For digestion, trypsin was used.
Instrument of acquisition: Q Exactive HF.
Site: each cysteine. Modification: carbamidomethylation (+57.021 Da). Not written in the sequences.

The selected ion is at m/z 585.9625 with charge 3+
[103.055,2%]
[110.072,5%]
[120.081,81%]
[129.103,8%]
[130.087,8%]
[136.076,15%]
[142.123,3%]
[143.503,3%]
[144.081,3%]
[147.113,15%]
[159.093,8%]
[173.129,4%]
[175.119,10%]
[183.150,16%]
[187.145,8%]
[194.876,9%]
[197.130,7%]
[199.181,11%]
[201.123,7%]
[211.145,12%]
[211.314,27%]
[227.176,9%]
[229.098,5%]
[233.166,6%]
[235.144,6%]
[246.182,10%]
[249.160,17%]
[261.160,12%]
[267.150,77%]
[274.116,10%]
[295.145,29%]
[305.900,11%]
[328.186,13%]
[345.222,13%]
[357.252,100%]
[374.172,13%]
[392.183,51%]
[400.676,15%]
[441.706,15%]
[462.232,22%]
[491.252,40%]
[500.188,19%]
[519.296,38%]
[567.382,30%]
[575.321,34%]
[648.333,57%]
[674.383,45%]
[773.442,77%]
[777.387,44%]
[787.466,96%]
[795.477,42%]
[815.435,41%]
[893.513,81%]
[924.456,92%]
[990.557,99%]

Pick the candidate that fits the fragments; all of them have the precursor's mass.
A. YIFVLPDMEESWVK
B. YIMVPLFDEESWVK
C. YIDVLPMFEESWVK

Result: C, YIDVLPMFEESWVK. b and y ions that find a matching peak: 5 for A, 5 for B and 8 for C.

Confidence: firm
Explained peaks: 924.456: y7, 120.081: Imm-F, 648.333: y5, 392.183: b3, 777.387: y6, 491.252: b4, 519.296: y4, 249.160: a2, 136.076: Imm-Y, 147.113: y1, 374.172: b3-18, 328.186: int. IDV, 246.182: y2, 129.103: y1-18, 130.087: y1-17, 159.093: Imm-W